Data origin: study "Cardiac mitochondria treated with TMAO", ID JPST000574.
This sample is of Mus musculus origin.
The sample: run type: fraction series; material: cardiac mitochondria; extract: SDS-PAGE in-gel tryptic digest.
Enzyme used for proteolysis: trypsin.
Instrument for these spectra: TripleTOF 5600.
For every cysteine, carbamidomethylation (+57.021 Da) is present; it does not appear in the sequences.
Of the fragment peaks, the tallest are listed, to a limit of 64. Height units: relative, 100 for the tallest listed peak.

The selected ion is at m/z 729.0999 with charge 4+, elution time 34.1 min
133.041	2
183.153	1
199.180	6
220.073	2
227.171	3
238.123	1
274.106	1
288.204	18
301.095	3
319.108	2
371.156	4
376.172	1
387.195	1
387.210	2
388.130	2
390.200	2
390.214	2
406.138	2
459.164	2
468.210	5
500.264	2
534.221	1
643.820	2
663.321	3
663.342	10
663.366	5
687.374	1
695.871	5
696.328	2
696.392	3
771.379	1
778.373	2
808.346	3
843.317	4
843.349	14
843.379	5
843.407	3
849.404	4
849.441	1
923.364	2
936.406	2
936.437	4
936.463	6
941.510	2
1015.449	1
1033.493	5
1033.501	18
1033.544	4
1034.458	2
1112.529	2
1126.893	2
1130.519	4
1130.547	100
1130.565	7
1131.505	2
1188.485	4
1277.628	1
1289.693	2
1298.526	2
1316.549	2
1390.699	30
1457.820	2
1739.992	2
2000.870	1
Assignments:
a2	199.180
y10	1188.485
y7	808.346
b2	227.171
y11	1316.549
y8	923.364
y3	390.214
y11-H2O	1298.526
b3	387.210
y17	2000.870
Putative peptide: IICSASAPISSLFLHQHQDSESDQSR
Conf.: probable
Molecular formula: C122H193N37O44S
Calculated monoisotopic mass: 2912.3723 Da
Error: -0.6 ppm
Intensity explained: 8%
Bond coverage: 8 of 25
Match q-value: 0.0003
Protein's organism: Mus musculus
Neutral mass: 2912.370 Da
Residues whose order the peaks leave open: S4-I9, S10-H15, H17-Q18, S20-D23, Q24-R26